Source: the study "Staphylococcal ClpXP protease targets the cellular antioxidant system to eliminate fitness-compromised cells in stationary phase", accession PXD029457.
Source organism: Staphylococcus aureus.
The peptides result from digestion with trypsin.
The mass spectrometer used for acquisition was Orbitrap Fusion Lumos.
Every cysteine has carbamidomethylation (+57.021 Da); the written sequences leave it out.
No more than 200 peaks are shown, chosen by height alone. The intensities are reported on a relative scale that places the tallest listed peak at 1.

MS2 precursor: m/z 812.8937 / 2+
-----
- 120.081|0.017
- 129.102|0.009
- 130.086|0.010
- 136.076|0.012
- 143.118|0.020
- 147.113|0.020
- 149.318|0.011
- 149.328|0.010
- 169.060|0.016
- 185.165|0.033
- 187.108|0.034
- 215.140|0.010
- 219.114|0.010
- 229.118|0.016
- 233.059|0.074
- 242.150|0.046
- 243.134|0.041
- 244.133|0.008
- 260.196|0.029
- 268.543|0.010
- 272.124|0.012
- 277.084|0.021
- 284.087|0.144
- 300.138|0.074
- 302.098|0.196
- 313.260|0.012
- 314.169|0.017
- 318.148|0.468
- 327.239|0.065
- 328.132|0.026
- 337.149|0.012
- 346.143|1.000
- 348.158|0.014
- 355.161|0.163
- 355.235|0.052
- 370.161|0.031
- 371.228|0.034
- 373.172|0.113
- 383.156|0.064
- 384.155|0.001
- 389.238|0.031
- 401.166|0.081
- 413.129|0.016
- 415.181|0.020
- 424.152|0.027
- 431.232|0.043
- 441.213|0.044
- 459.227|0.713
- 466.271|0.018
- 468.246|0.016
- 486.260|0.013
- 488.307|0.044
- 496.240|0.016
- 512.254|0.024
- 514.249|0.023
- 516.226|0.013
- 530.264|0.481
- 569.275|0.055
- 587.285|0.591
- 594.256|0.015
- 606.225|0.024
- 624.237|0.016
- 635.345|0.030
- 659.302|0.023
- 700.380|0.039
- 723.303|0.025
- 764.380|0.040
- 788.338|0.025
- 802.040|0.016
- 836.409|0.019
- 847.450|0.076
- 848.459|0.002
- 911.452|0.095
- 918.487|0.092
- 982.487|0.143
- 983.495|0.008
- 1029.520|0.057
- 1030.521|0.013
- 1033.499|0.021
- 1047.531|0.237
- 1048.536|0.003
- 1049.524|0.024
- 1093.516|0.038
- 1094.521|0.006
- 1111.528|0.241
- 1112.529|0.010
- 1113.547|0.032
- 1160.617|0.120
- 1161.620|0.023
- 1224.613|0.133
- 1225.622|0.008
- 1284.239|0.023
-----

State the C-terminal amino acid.
Lysine (K)

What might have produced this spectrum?
- EGDVIEAFEM(ox)VEIK (confidence 99%)

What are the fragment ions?
120.08 imm F
129.10 y1-H2O
130.09 y1-NH3
147.11 y1
169.06 b2-H2O
260.20 y2
272.12 int(GDV)
284.09 b3-H2O
302.10 b3
314.17 int(IEA)
371.23 y3-H2O
373.17 a4
383.16 b4-H2O
389.24 y3
401.17 b4
424.15 int(FEM(ox))
488.31 y4
496.24 b5-H2O
514.25 b5
635.35 y5
764.38 y6
847.45 y7-CH4SO
848.46 y7-CH4SO 13C
911.45 y7
918.49 y8-CH4SO
982.49 y8
983.50 y8 13C
1047.53 y9-CH4SO
1048.54 y9-CH4SO 13C
1093.52 y9-H2O
1094.52 y9-H2O 13C
1111.53 y9
1112.53 y9 13C
1160.62 y10-CH4SO
1161.62 y10-CH4SO 13C
1224.61 y10
1225.62 y10 13C

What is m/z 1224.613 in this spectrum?
The peak at m/z 1224.613 belongs to y10, i.e. the last 10 residues (IEAFEMVEIK), charge 1+.